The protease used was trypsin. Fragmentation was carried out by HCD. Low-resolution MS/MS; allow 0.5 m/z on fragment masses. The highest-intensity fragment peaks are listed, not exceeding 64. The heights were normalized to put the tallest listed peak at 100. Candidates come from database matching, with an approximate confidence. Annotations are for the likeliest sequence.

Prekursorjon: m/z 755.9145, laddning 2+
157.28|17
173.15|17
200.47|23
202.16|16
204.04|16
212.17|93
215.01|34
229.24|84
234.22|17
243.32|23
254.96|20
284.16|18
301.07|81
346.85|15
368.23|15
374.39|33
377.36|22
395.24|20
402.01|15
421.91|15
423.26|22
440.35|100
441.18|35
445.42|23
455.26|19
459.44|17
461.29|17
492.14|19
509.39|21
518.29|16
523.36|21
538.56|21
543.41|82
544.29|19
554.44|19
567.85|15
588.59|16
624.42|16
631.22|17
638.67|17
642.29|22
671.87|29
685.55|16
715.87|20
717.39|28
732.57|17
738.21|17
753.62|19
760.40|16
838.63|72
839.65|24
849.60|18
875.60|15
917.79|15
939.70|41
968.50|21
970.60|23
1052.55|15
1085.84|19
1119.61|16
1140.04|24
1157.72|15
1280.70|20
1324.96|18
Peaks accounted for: y5 (543.41); y6 (642.29); y8 (838.63); y9 (939.70); y10 (1052.55); y14 (1324.96); b6 (459.44); b11 (968.50); y1-H2O (157.28); y6-H2O (624.42); b7-H2O (554.44); y5 iso1 (544.29); y8 iso1 (839.65)
Peptide call: SVGAGSLTPVVPVGDR
Certainty: 0.98
Formula: C65H111N19O22
Mass error: -0.4 ppm
Cleavages seen: 6 of 15
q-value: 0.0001
Taxon: Deinococcus radiodurans
Residues the ladder does not order: S1-V2, G3-S6, P9-V10, P12-R16